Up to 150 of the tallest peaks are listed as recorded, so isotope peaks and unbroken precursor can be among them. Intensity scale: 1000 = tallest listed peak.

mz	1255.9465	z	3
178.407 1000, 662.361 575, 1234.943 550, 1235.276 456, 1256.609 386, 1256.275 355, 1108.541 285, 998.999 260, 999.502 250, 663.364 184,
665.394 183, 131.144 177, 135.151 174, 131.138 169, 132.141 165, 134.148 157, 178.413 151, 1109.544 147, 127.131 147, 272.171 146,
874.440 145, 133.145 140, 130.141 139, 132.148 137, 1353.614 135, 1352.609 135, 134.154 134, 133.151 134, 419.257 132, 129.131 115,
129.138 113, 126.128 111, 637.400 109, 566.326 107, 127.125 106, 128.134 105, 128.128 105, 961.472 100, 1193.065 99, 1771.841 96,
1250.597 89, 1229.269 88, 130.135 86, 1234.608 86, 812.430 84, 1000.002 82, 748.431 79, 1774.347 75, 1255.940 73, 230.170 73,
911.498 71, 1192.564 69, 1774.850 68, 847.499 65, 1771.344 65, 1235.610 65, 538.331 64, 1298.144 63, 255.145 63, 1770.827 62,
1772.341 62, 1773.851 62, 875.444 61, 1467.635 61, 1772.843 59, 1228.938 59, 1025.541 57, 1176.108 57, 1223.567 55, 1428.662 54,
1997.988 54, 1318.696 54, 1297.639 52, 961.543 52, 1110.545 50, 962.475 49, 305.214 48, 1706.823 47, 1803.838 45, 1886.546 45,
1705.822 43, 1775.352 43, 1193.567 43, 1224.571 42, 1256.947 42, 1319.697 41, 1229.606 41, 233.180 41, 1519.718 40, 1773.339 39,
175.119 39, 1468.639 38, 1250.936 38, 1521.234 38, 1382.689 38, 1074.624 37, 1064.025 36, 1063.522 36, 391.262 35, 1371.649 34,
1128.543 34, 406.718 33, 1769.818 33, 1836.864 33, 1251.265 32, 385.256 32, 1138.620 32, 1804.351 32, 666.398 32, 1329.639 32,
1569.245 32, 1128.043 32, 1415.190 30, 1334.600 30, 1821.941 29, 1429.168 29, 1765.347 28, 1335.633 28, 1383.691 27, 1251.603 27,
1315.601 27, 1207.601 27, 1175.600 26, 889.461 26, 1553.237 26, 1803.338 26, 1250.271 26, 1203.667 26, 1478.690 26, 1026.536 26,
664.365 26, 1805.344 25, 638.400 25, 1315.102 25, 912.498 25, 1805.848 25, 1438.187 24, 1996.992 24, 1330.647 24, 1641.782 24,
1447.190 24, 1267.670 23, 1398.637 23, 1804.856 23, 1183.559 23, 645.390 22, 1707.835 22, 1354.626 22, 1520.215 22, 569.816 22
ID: [+304.2071]-NFVM[+15.9949]VNLEDEEEPK[+304.2071]DEDFSPDGGYIPR
Probability correct: 0.99
Next best: none close
Modifications: a TMTpro tag on the N-terminus, oxidation on M4 and a TMTpro tag on K14; Chemical formula: C153[13C]14H251N35[15N]4O57S; Precursor error: +4.3 ppm; Cleavages seen: 22 of 26; Protein: Thioredoxin domain-containing protein 12 (TXNDC12, O95881); Protein positions: 88-114; Precursor neutral mass: 3764.818 Da; Peptide ends: one end was not made by the enzyme; Order not fixed by the main ion series: P13-K14, P20-D21, G22-Y24
Peak labels:
reporter: 126.128
reporter: 127.125
reporter: 127.131
reporter: 128.128
reporter: 128.134
reporter: 129.131
reporter: 129.138
reporter: 130.135
reporter: 130.141
reporter: 131.138
reporter: 131.144
reporter: 132.141
reporter: 132.148
reporter: 133.145
reporter: 133.151
reporter: 134.148
reporter: 134.154
reporter: 135.151
y1: 175.119
y2-NH3: 255.145
y2: 272.171
cleaved tag: 305.214
y3: 385.256
a1: 391.262
b1: 419.257
a2: 538.331
b2: 566.326
a3: 637.400
a3 M+1: 638.400
internal-PK[+304.2071]D: 645.390
y6: 662.361
y6 M+1: 663.364
y6 M+2: 664.365
b3: 665.394
b3 M+1: 666.398
b4-CH4SO: 748.431
b4: 812.430
b5-CH4SO: 847.499
y8: 874.440
y8 M+1: 875.444
internal-PK[+304.2071]DED: 889.461
b5: 911.498
b5 M+1: 912.498
y9: 961.472
b6-CH4SO: 961.543
y9 M+1: 962.475
y15++: 998.999
y15++ M+1: 999.502
y15++ M+2: 1000.002
b6: 1025.541
b6 M+1: 1026.536
y16++: 1063.522
y16++ M+1: 1064.025
b7-CH4SO: 1074.624
y10: 1108.541
y10 M+1: 1109.544
y10 M+2: 1110.545
y17++: 1128.043
y17++ M+1: 1128.543
b7: 1138.620
y18-H2O++: 1183.559
y18++: 1192.564
y18++ M+1: 1193.065
y18++ M+2: 1193.567
b8-CH4SO: 1203.667
b15++: 1207.601
y11: 1223.567
y11 M+1: 1224.571
precursor-CH4SO+++: 1234.608
precursor+++: 1255.940
b8: 1267.670
b9-CH4SO: 1318.696
b9-CH4SO M+1: 1319.697
b17++: 1329.639
y12-H2O: 1334.600
y12: 1352.609
y12 M+1: 1353.614
y12 M+2: 1354.626
b9: 1382.689
b9 M+1: 1383.691
b19-NH3++: 1438.187
y13: 1467.635
y13 M+1: 1468.639
b12-CH4SO: 1705.822
b12-CH4SO M+1: 1706.823
b12-CH4SO M+2: 1707.835
b12: 1769.818
b12 M+1: 1770.827
b12 M+2: 1771.841
b12 M+3: 1772.843
y15: 1996.992
y15 M+1: 1997.988

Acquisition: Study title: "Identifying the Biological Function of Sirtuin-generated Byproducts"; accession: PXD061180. Species: Homo sapiens. Experimental condition: strain: HCT116; material: cell lysate; extract: soluble fraction after 48-58 °C heat gradient; multiplexed treatments: water control, O-acetyl-ADP-ribose, ADP-ribose, nicotinamide, NAD, AMP (1 mM each). Digest: trypsin. Run on Orbitrap Fusion Lumos, fragmented with HCD.